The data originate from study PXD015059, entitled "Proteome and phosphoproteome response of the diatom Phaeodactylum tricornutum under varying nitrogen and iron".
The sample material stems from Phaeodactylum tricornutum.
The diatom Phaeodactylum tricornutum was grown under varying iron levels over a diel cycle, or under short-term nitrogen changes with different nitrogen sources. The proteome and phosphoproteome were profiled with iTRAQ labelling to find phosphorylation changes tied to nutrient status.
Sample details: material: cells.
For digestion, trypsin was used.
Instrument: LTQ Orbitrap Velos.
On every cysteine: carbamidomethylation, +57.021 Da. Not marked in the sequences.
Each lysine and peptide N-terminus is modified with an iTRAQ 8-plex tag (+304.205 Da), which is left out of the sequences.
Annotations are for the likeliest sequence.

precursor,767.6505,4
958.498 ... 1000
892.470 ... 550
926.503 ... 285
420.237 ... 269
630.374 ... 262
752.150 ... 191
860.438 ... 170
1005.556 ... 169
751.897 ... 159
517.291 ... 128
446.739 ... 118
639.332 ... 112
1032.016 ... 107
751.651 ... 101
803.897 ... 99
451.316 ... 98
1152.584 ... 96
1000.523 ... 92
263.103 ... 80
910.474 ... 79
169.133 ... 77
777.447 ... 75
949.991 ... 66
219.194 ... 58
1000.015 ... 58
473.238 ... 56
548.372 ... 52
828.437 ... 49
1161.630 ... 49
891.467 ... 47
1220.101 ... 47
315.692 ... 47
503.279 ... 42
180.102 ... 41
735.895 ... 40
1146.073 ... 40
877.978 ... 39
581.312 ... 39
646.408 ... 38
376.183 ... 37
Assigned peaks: 263.103: internal FD | 420.237: b1+ | 473.238: internal PIFD | 517.291: b2+ | 630.374: b3+ | 639.332: y16+++ | 751.651: p-CH4SO++++ | 751.897: p-CH4SO++++ iso1 | 752.150: p-CH4SO++++ iso2 | 777.447: b4+ | 803.897: y13++ | 828.437: y14-CH4SO++ | 860.438: y14++ | 892.470: b5+ | 926.503: y16-CH4SO++ | 949.991: y16-NH3++ | 958.498: y16++ | 1000.015: y17-CH4SO++ | 1000.523: y17-CH4SO++ iso1 | 1005.556: b6+ | 1032.016: y17++ | 1146.073: y19++ | 1152.584: b7+
Match: DPIFDLM(+15.99)PVLTNLERNEDM(+15.99)SLLR (90%)
Molecular formula: C126[13C]7H219N34[15N]O43S2; Monoisotopic mass: 3066.5673 Da; Intensity explained: 82%; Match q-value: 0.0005; Precursor neutral mass: 3066.573 Da; Order not shown by the fragments: P8-V9, T11-R23